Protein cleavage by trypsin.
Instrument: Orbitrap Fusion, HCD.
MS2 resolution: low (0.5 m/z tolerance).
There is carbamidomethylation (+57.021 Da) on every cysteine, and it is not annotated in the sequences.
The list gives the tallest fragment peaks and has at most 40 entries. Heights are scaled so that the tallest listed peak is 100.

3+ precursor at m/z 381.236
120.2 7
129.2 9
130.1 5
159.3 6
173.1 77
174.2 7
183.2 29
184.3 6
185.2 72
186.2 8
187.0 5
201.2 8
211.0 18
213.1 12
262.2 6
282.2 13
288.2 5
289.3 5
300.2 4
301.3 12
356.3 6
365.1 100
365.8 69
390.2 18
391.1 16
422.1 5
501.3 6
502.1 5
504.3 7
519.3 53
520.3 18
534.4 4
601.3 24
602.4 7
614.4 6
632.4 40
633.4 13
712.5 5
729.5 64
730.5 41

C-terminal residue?
Lysine, i.e. K.

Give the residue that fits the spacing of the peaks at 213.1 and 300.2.
Measured gap 87.1 versus residue mass 87.0: a match to serine (S).

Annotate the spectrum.
y3 +SRK 390.2; y4 +E 519.3; y5 +L 632.4; y6 +P 729.5; y6^2+ 365.1; y7^2+ +I 422.1; b2 +LV 213.1; b3 +S 300.2; y1-H2O 129.2; y4-H2O 501.3; y5-H2O 614.4; y6-H2O^2+ 356.3; b3-H2O 282.2; a2 185.2; y4 isotope 520.3; y5 isotope 633.4

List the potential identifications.
LVSIPLESRK - 99%

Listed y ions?
y3, y4, y5, y6 and y7.

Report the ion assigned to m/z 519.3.
Identity of m/z 519.3: y4 - the last 4 residues (ESRK), charge 1+.

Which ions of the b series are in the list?
b2 and b3.